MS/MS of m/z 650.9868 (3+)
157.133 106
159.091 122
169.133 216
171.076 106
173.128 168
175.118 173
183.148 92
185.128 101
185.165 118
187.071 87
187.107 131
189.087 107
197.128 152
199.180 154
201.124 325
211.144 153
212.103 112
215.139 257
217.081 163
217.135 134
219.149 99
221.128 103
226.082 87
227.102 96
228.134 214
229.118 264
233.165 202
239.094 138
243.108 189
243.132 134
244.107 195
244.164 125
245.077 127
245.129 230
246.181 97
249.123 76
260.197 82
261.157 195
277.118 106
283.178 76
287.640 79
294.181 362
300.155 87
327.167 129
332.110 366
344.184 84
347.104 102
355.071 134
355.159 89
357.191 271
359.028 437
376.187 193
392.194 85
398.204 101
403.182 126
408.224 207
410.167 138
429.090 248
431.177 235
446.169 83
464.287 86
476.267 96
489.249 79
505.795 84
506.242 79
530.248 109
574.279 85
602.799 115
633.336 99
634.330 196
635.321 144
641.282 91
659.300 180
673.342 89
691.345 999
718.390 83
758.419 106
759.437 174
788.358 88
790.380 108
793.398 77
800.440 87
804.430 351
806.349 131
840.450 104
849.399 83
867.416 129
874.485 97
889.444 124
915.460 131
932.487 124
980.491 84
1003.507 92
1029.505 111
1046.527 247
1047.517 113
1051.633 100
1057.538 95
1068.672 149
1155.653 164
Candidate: TDDVVEFVNQLGEC[Carbamidomethyl]VVK [near certain]
Modifications: carbamidomethylation on C14
Monoisotopic mass: 1949.9404 Da
Mass error: -1.0 ppm
Bond coverage: 13 of 16
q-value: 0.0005
From protein: Succinyl-CoA ligase beta subunit (sucC1, O67330)
Residues: 30-46
Observed mass: 1949.939 Da
Stretches of unproven order: T1-D2, E13-C14, V16-K17
Fragment ions: 173.128 = y3++, 189.087 = a2, 217.081 = b2, 246.181 = y2, 300.155 = int LGE, 332.110 = b3, 347.104 = int GEC[Carbamidomethyl], 376.187 = int VEF, 403.182 = a4, 431.177 = b4, 446.169 = int GEC[Carbamidomethyl]V, 489.249 = int FVNQ, 530.248 = b5, 634.330 = y5, 641.282 = b6-H2O, 659.300 = b6, 673.342 = y6-H2O, 691.345 = y6, 788.358 = b7-H2O, 804.430 = y7, 806.349 = b7, 915.460 = y8-NH3, 932.487 = y8, 1029.505 = y9-NH3, 1046.527 = y9

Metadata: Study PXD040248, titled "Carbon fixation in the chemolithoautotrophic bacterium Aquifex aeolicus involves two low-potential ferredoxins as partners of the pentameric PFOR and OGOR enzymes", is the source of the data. Sample species: Aquifex aeolicus. Proteolysis was carried out with trypsin. Note that the data were acquired on Q Exactive with HCD fragmentation.